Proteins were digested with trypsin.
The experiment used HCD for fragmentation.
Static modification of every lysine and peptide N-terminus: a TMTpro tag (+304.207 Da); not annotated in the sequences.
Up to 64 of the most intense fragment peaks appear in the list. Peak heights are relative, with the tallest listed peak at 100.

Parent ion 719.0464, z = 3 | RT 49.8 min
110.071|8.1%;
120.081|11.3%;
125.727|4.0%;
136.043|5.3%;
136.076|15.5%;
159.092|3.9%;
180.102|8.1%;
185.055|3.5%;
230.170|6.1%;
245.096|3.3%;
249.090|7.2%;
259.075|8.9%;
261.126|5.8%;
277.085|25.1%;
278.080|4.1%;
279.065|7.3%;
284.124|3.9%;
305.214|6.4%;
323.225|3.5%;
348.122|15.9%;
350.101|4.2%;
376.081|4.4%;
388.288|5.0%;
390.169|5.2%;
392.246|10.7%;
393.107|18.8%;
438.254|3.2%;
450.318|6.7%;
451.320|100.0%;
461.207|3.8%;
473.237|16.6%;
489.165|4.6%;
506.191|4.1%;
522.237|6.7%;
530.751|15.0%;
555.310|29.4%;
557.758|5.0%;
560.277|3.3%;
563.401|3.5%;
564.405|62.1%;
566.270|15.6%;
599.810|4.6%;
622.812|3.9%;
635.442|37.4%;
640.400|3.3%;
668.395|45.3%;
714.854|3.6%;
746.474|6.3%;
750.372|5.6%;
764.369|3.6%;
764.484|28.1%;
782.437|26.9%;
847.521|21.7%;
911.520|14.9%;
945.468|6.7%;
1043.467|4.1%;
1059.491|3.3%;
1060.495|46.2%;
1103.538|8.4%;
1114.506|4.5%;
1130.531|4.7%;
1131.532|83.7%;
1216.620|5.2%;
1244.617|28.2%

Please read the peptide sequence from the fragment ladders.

Neutral precursor mass: 2154.117 Da, from m/z 719.0464 at charge 3+.

Start at 19.018 (water plus a proton) and follow the y series from the C-terminus:
y1 451.320: +432.302 = K(+304.21)
y2 564.405: +113.085 = L/I
y3 635.442: +71.037 = A
y4 764.484: +129.042 = E
y5 911.520: +147.036 = M(+15.99)
Step from the last y ion to MH+: 1243.60 = an unassigned stretch

Reading the b ions from the N-terminus, with a proton (1.007) as the start:
b1 392.246: +391.239 = S with the terminal +304.21
b2 555.310: +163.064 = Y
b3 668.395: +113.085 = L/I
b4 782.437: +114.042 = N
b5 945.468: +163.031 = M(+31.99)
b6 1060.495: +115.027 = D
b7 1131.532: +71.037 = A
b8 1244.617: +113.085 = L/I

The matched sequence, SYLNM[Dioxidation]DAIM[Oxidation]EAIK, has a theoretical mass of 2154.120 Da. The steps do not tell L from I, so the letters chosen there are not shown by the ladders.

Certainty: 90%
Ion assignments: 136.08 immonium Y, 249.09 internal-M[Oxidation]E-28, 259.08 internal-M[Oxidation]E-18, 261.13 internal-IM[Oxidation], 277.09 internal-M[Oxidation]E, 278.08 internal-NM[Dioxidation], 279.07 internal-M[Dioxidation]D, 305.21 intact tag, 348.12 internal-M[Oxidation]EA, 350.10 internal-M[Dioxidation]DA, 390.17 internal-IM[Oxidation]E, 392.25 b1, 393.11 internal-NM[Dioxidation]D, 451.32 y1, 461.21 internal-AIM[Oxidation]E, 506.19 internal-LNM[Dioxidation]D, 555.31 b2, 564.41 y2, 635.44 y3, 640.40 a3, 668.40 b3, 746.47 y4-18, 764.48 y4, 782.44 b4, 847.52 y5-64, 911.52 y5, 945.47 b5, 1043.47 b6-17, 1060.50 b6, 1103.54 a7, 1114.51 b7-17, 1131.53 b7, 1216.62 a8, 1244.62 b8